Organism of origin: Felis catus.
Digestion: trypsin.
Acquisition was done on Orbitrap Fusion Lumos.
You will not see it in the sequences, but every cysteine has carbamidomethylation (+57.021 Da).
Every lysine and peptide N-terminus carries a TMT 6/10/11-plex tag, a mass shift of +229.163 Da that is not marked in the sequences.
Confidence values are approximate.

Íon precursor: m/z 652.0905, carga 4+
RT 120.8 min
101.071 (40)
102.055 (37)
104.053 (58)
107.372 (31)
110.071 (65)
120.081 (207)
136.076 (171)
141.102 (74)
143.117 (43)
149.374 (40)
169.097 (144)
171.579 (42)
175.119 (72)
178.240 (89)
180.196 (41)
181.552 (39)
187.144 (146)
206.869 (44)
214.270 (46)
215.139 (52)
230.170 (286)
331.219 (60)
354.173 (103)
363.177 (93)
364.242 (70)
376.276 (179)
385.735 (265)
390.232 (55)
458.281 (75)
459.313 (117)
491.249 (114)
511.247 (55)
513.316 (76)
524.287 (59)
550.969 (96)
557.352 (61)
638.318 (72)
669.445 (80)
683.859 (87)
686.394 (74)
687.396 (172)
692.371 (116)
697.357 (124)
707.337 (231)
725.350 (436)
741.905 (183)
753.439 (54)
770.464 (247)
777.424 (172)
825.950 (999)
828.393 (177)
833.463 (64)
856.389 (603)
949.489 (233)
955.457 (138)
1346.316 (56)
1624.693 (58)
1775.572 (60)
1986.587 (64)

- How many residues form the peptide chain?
  The peptide has 20 residues.

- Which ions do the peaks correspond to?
  175.119 [y_1 +R], 513.316 [y_4 +PQL], 770.464 [y_6 +TR], 385.735 [y_6++], 692.371 [y_11++], 741.905 [y_12++ +V], 777.424 [y_13++ +A], 825.950 [y_14++ +P], 550.969 [y_14+++], 331.219 [b_1 +T], 491.249 [b_2 +C], 638.318 [b_3 +F], 725.350 [b_4 +S], 856.389 [b_5 +M], 955.457 [b_6 +V], 753.439 [y_6-NH3], 683.859 [y_11-NH3++], 707.337 [b_4-H2O], 697.357 [a_4], 828.393 [a_5], 141.102 [internal PA-CO], 169.097 [internal PA], 524.287 [internal PAVQQ], 101.071 [imm. Q], 102.055 [imm. E], 104.053 [imm. M], 120.081 [imm. F], 230.170 [intact tag]

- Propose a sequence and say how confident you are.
  - TCFSMVPAVQQELDTRPQLR (high)

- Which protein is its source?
  Isochorismatase domain containing 2 (A0ABI7ZZQ1), residues 82 to 101; number of other genes with the same peptide: 2.

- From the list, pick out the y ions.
  y1, y4, y6, y11, y12, y13 and y14.

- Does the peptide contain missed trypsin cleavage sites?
  None present.